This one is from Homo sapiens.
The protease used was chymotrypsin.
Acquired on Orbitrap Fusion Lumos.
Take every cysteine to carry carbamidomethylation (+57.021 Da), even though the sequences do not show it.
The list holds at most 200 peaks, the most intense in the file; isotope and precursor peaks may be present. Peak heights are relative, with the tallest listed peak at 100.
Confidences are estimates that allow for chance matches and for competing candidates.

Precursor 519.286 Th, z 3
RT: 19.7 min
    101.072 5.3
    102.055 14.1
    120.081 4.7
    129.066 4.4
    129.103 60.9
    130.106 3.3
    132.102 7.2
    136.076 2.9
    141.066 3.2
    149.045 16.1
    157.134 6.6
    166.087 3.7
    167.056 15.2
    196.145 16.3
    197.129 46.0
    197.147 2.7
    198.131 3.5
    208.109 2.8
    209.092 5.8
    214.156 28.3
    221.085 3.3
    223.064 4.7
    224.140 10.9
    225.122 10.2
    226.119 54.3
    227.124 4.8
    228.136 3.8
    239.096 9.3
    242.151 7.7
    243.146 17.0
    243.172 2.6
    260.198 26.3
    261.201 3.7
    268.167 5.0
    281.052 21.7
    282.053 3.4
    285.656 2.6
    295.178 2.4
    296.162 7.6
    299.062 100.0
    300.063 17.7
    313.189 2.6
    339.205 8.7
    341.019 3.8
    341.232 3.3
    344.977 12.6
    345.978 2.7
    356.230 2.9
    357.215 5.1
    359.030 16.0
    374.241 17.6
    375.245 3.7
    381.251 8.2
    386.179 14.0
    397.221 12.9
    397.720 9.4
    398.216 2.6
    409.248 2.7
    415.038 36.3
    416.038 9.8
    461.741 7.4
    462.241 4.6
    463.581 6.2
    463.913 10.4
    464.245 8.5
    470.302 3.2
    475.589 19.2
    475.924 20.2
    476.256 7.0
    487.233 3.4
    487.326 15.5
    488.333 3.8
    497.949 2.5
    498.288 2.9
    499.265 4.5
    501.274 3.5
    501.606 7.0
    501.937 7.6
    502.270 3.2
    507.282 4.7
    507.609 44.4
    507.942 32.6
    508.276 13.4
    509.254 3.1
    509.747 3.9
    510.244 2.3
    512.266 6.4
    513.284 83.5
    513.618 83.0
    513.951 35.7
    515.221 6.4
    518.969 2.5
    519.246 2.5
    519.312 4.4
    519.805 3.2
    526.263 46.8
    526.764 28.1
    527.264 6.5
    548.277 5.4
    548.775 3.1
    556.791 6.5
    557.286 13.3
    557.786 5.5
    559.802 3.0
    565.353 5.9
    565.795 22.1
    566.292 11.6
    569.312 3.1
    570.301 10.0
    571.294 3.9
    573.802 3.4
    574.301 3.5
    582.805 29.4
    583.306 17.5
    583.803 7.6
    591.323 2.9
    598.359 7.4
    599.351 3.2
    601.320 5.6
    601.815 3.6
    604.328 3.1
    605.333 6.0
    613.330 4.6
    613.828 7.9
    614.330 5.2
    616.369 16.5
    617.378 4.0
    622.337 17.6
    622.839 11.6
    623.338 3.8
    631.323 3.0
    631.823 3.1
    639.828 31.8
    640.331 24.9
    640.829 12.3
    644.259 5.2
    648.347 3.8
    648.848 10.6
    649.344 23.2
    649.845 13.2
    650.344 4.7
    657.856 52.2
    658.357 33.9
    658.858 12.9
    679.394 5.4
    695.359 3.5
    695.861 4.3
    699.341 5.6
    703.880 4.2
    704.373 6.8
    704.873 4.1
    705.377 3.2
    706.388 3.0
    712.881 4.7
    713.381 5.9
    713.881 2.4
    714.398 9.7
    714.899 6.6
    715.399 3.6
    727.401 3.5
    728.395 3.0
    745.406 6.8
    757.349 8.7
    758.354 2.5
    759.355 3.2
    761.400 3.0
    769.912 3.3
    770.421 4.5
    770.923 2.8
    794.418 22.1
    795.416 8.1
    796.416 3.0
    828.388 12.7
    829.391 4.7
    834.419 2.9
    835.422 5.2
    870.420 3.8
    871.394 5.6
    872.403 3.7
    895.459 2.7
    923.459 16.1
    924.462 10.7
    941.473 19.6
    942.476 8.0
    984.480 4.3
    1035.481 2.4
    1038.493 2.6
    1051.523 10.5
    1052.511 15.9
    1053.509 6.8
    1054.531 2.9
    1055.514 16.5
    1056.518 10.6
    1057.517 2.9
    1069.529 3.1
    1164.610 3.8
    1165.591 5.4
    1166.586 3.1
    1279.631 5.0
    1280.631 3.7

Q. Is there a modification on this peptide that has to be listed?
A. No, nothing to report.

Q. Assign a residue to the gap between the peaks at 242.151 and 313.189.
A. The spacing of 71.038 matches alanine (A), whose residue mass is 71.037.

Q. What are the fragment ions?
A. 132.10 y1 +L | 260.20 y2 +K | 374.24 y3 +N | 487.33 y4 +L | 616.37 y5 +E | 745.41 y6 +E | 565.80 y9 2+ +RND | 622.34 y10 2+ +I | 657.86 y11 2+ +A | 714.40 y12 2+ +L | 242.15 b2 +QL | 313.19 b3 +A | 1069.53 b9 | 712.88 b12 2+ +LNK | 243.17 y2-NH3 | 356.23 y3-H2O | 357.22 y3-NH3 | 470.30 y4-NH3 | 598.36 y5-H2O | 727.40 y6-H2O | 556.79 y9-H2O 2+ | 557.29 y9-NH3 2+ | 613.33 y10-H2O 2+ | 613.83 y10-NH3 2+ | 648.85 y11-H2O 2+ | 649.34 y11-NH3 2+ | 224.14 b2-H2O | 225.12 b2-NH3 | 295.18 b3-H2O | 296.16 b3-NH3 | 409.25 b4-NH3 | 565.35 b5-NH3 | 679.39 b6-NH3 | 794.42 b7-NH3 | 397.22 b7-H2O 2+ | 923.46 b8-NH3 | 461.74 b8-H2O 2+ | 1051.52 b9-H2O | 1052.51 b9-NH3 | 526.26 b9-H2O 2+ | 1164.61 b10-H2O | 1165.59 b10-NH3 | 582.81 b10-H2O 2+ | 1279.63 b11-NH3 | 639.83 b11-H2O 2+ | 703.88 b12-H2O 2+ | 704.37 b12-NH3 2+ | 101.07 a1 | 214.16 a2 | 513.28 p-H2O 3+ | 228.14 int(LN) | 243.15 int(NK) | 341.23 int(AIR) | 386.18 int(RND) | 499.27 int(IRND) | 515.22 int(RNDE) | 102.06 imm. E | 261.20 y2 13C | 375.25 y3 13C | 397.72 b7-H2O 2+ 13C | 462.24 b8-H2O 2+ 13C | 488.33 y4 13C | 513.62 p-H2O 3+ 13C | 513.95 p-H2O 3+ 13C2 | 526.76 b9-H2O 2+ 13C | 527.26 b9-H2O 2+ 13C2 | 557.79 y9-NH3 2+ 13C | 566.29 y9 2+ 13C | 583.31 b10-H2O 2+ 13C | 583.80 b10-H2O 2+ 13C2 | 614.33 y10-NH3 2+ 13C | 622.84 y10 2+ 13C | 623.34 y10 2+ 13C2 | 640.33 b11-H2O 2+ 13C | 640.83 b11-H2O 2+ 13C2 | 649.85 y11-NH3 2+ 13C | 650.34 y11-NH3 2+ 13C2 | 658.36 y11 2+ 13C | 658.86 y11 2+ 13C2 | 704.87 b12-NH3 2+ 13C | 705.38 b12-NH3 2+ 13C2 | 713.38 b12 2+ 13C | 713.88 b12 2+ 13C2 | 714.90 y12 2+ 13C | 715.40 y12 2+ 13C2 | 795.42 b7-NH3 13C | 796.42 b7-NH3 13C2 | 924.46 b8-NH3 13C | 1053.51 b9-NH3 13C | 1166.59 b10-NH3 13C | 1280.63 b11-NH3 13C

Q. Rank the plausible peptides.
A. QLAIRNDEELNKL - 99%